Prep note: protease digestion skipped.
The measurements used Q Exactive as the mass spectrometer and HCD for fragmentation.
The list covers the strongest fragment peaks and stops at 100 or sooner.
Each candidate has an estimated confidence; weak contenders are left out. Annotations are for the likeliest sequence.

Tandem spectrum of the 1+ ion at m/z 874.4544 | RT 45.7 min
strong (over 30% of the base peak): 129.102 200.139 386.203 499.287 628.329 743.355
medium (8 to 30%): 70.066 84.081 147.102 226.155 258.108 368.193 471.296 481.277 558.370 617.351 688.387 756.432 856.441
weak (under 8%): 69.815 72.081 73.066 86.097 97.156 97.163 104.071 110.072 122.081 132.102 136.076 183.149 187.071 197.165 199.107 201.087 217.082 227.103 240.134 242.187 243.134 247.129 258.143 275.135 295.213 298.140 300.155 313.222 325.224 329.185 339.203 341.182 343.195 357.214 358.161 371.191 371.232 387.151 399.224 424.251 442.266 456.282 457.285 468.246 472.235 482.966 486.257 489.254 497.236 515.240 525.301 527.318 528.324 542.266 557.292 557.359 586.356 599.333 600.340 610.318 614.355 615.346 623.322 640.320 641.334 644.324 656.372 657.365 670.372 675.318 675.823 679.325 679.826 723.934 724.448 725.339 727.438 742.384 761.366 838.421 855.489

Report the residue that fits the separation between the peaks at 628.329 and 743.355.
The separation is 115.026, consistent with aspartate (D) at residue mass 115.027.

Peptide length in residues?
A total of 8 residues.

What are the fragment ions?
132.10: y1+ +L; 247.13: y2+ +D; 489.25: y4+ +IE; 617.35: y5+ +K; 688.39: y6+ +A; 187.07: b2+ +GE; 258.11: b3+ +A; 386.20: b4+ +K; 499.29: b5+ +I; 628.33: b6+ +E; 743.36: b7+ +D; 358.16: y3-H2O+; 670.37: y6-H2O+; 368.19: b4-H2O+; 481.28: b5-H2O+; 610.32: b6-H2O+; 725.34: b7-H2O+; 471.30: a5+; 856.44: prec-H2O+; 200.14: internal-AK; 201.09: internal-EA; 242.19: internal-KI; 243.13: internal-IE; 313.22: internal-AKI; 371.23: internal-KIE; 442.27: internal-EAKI; 486.26: internal-KIED; 84.08: imm(K-NH3); 86.10: imm(L/I)

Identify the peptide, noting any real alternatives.
  GEAKIEDL	0.99

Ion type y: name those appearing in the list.
y1, y2, y4, y5 and y6.

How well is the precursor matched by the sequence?
Theoretical m/z = 874.4516, thus error = +3.2 ppm.

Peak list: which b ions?
b2, b3, b4, b5, b6 and b7.